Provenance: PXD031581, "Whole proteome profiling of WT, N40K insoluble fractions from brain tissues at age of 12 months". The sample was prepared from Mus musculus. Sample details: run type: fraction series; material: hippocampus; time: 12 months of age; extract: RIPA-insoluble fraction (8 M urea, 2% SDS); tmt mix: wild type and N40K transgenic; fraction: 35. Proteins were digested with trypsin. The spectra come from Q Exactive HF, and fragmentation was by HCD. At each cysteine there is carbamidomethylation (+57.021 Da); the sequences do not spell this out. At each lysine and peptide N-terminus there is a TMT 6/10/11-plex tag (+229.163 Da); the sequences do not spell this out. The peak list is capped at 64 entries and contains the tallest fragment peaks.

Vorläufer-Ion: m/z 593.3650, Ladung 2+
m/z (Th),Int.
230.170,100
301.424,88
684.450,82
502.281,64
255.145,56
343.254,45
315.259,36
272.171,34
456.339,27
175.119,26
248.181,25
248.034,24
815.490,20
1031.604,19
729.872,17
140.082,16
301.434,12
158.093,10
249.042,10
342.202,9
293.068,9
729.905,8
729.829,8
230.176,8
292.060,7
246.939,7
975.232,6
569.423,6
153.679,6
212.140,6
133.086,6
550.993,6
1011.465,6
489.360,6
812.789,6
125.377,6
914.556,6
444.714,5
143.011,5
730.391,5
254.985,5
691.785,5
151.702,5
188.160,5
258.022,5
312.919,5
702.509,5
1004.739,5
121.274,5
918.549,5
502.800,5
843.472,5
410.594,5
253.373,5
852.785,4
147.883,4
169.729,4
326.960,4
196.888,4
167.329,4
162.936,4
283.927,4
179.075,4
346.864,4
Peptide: LLIDMVPR - 99%
PTMs: only the fixed ones
Molecular formula: C51[13C]4H97N12[15N]O13S
Mass error: +0.0 ppm
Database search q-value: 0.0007
Protein match: Transmembrane protein 163 (Tmem163, Q8C996)
Position in protein: 270-277
Species: Mus musculus
Observed mass: 1184.715 Da
Residues whose order the peaks leave open: none
Identified fragments:
175.119,y1
272.171,y2
502.281,y4
730.391,y6
843.472,y7
343.254,b1
456.339,b2
569.423,b3
684.450,b4
815.490,b5
914.556,b6
158.093,y1-NH3
255.145,y2-NH3
315.259,a1
342.202,int LID
230.170,cleaved tag